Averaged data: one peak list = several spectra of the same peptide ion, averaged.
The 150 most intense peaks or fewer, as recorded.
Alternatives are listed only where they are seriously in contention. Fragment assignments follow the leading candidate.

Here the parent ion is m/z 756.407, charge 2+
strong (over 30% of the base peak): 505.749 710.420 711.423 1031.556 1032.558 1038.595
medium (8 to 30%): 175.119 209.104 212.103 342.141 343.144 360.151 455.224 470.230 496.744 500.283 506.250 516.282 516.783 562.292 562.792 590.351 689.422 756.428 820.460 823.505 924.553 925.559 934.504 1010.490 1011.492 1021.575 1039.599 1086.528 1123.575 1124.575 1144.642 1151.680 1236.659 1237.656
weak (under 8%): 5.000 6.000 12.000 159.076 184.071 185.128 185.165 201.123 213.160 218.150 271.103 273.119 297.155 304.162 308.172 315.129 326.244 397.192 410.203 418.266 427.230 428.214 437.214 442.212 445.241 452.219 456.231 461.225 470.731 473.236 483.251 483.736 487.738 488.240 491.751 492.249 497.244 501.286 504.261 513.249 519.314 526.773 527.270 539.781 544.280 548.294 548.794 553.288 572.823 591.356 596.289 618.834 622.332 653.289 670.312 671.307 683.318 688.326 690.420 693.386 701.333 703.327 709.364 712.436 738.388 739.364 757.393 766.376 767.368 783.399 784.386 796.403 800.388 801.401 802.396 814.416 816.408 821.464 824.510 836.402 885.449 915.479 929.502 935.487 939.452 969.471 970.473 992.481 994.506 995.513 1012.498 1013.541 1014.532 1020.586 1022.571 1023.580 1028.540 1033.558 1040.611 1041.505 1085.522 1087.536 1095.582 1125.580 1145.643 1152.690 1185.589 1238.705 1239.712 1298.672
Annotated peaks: 159.08 = b2, 175.12 = y1, 304.16 = y2, 483.25 = y4-NH3, 500.28 = y4, 501.29 = y4 isotope, 671.31 = b7-H2O, 710.42 = y6, 711.42 = y6 isotope, 712.44 = y6 2nd isotope, 784.39 = b8-H2O, 823.51 = y7, 824.51 = y7 isotope, 924.55 = y8, 925.56 = y8 isotope, 1020.59 = y9-H2O, 1021.58 = y9-NH3, 1022.57 = y9-NH3 isotope, 1023.58 = y9-NH3 2nd isotope, 1038.60 = y9, 1039.60 = y9 isotope, 1040.61 = y9 2nd isotope, 1151.68 = y10, 1152.69 = y10 isotope, 1238.71 = y11, 1239.71 = y11 isotope
Potential peptides:
1) ASN[Deamidated]SINTLPLPVER (prob. 80%)
2) ASNSIN[Deamidated]TLPLPVER (prob. 15%)
Positional isomers that this scan does not fully resolve.
Protein match: Ribosomal RNA small subunit methyltransferase E (rsmE, P0AGL7)
Species: Escherichia coli

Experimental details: Sample species: Escherichia coli. Spectra were acquired by HCD fragmentation.